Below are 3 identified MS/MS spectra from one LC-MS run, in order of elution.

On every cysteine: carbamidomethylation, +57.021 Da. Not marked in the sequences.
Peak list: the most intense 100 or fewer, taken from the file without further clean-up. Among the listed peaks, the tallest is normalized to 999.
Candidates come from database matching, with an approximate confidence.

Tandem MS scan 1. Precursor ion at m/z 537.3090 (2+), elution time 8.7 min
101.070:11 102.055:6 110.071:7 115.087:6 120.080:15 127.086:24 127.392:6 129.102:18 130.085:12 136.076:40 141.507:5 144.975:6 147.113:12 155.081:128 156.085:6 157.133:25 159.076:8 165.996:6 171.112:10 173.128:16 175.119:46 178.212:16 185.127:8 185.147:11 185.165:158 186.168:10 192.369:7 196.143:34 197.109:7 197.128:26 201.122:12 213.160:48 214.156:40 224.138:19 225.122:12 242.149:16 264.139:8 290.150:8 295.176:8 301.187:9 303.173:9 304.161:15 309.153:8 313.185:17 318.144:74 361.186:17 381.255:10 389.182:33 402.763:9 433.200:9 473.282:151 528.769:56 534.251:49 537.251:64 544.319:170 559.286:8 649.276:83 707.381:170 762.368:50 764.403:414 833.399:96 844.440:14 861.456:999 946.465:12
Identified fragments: y8 = 861.456, y7 = 764.403, y6 = 707.381, y5 = 544.319, a2 = 185.165, y4 = 473.282, internal PG = 155.081, internal PGY = 318.144, b2 = 213.160, y1 = 175.119, Imm-Y = 136.076, internal LQ-CO = 214.156, internal PGYA = 389.182, internal VP = 197.128, internal PG-CO = 127.086, internal LQ = 242.149, Imm-Q = 101.070, a2 M+1 = 186.168, internal GL = 171.112, y2 = 303.173, internal PGYAGL = 559.286, internal PG M+1 = 156.085
Rank 1: LVPGYAGLQR
Confidence: 0.99

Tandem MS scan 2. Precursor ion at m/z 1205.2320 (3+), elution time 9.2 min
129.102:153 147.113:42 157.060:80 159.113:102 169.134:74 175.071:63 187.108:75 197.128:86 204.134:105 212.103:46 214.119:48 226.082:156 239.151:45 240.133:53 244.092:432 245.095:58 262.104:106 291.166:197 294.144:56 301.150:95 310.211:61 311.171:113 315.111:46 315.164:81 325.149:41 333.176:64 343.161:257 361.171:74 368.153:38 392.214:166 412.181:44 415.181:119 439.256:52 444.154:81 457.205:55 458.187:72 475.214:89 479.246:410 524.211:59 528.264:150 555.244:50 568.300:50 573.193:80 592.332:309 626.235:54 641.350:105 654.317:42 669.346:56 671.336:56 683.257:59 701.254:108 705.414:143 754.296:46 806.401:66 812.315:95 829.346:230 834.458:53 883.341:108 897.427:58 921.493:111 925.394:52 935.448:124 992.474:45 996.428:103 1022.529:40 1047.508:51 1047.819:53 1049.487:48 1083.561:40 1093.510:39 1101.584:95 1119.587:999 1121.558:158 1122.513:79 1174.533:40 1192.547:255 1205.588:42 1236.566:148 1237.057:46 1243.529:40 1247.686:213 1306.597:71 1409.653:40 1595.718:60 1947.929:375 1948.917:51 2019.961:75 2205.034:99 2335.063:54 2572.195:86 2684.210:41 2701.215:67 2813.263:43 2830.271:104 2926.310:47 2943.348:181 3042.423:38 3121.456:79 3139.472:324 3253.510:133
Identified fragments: y11 = 1119.587, b3-H2O = 244.092, y5 = 479.246, y18 = 1947.929, y29 = 3139.472, y6 = 592.332, b4-H2O = 343.161, y12 = 1247.686, y3 = 291.166, y27 = 2943.348, y4 = 392.214, y1-H2O = 129.102, internal PTSEI = 528.264, y7 = 705.414, y30 = 3253.510, internal PTSE = 415.181, internal VNP = 311.171, y9 = 921.493, internal PGCEEQ = 701.254, b3 = 262.104, y2 = 204.134, internal PTSEIL = 641.350, y26 = 2830.271, y21 = 2205.034, internal SVN = 301.150, y11-H2O = 1101.584, b5 = 475.214, internal PV = 197.128, y24 = 2572.195, internal PGCE = 444.154, b2-H2O = 157.060, internal PGCEE = 573.193, y29-H2O = 3121.456, y2-NH3 = 187.108, b4 = 361.171, internal PV-CO = 169.134, b5-NH3 = 458.187, y25 = 2701.215, a4 = 333.176, b2 = 175.071, internal PVL = 310.211, b15 = 1595.718, b3-H2O M+1 = 245.095, y16^2+ = 897.427, b7 = 671.336, internal PVLEET = 669.346, b5-H2O = 457.205, y8 = 834.458, internal PVLE = 439.256, y18 M+1 = 1948.917, internal PVLEE = 568.300, b6-NH3 = 555.244, internal VN = 214.119, y27-NH3 = 2926.310, internal NP = 212.103, internal PGC = 315.111, y26-NH3 = 2813.263, y1 = 147.113, y25-NH3 = 2684.210, y10 = 1022.529, b13 = 1409.653, y28 = 3042.423
Rank 1: SSSVNPVLEETHEGEAPGCEEQKPTSEILSTSGK
Confidence: 0.99

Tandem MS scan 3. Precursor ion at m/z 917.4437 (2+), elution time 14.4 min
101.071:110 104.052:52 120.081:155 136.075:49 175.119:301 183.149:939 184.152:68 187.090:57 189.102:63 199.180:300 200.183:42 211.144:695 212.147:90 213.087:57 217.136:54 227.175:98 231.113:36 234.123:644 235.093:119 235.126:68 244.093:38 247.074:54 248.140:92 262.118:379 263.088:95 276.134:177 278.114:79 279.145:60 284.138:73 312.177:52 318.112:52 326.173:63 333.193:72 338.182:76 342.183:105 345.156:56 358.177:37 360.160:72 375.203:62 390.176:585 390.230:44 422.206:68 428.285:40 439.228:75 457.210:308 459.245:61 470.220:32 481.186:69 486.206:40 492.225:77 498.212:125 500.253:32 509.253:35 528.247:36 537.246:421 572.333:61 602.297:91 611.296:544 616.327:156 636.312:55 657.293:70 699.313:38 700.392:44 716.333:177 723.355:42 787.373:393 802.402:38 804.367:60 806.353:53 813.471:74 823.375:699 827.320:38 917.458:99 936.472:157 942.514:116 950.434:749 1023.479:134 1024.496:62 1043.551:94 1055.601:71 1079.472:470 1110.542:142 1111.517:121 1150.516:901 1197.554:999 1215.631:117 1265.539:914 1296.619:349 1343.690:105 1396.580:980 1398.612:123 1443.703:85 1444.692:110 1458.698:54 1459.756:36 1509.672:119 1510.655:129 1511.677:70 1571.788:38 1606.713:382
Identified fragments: y1 = 175.119, Imm-F = 120.081, a2 = 235.093, y9 = 1215.631, y7 = 942.514, Imm-Q = 101.071, y10 = 1343.690, b2 = 263.088, y6 = 813.471, y8 = 1055.601, y3 = 459.245, y4 = 572.333, y11 = 1458.698, Imm-M = 104.052, y2 = 312.177, y5 = 700.392, y12 = 1571.788
Rank 1: MMLDQCLELQLFHR
Confidence: 0.90

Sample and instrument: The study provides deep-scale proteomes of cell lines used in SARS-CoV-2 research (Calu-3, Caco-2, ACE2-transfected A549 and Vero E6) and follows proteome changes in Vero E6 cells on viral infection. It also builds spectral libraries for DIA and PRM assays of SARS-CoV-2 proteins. The protein sample was treated with trypsin for digestion. Data were collected on Orbitrap Fusion Lumos.